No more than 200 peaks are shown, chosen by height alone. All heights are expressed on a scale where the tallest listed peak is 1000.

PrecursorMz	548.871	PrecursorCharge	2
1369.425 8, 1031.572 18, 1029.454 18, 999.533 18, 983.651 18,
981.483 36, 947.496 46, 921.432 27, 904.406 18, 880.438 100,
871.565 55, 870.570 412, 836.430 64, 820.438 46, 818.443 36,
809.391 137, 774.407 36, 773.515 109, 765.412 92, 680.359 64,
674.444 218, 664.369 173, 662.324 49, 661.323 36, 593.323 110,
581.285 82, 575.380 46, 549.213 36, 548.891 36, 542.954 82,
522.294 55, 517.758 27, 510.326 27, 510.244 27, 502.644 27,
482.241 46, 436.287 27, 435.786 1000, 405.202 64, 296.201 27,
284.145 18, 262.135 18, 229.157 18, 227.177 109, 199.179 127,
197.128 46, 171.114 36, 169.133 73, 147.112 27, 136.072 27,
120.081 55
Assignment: LLPVVITTLK 0.99
Formula: C53H97N11O13
Intensity explained: 54%
Bond coverage: 6 of 9
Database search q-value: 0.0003
Residues whose order the peaks leave open: I6-L9
Fragment annotation: y1 (147.112) | internal PV-CO (169.133) | internal PV (197.128) | a2 (199.179) | b2 (227.177) | y8++ (435.786) | y8++ M+1 (436.287) | internal PVVIT (510.326) | y5 (575.380) | y6 (674.444) | y7 (773.515) | y8 (870.570) | y9 (983.651)

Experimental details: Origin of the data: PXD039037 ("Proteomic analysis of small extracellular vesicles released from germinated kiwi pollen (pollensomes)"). The sample originates from Actinidia chinensis. The sample: material: extracellular vesicles from pollen; treatment: germinated pollen; medium: germination medium (10% sucrose, boric acid, calcium nitrate). enzyme=trypsin. Note that the instrument was TripleTOF 6600.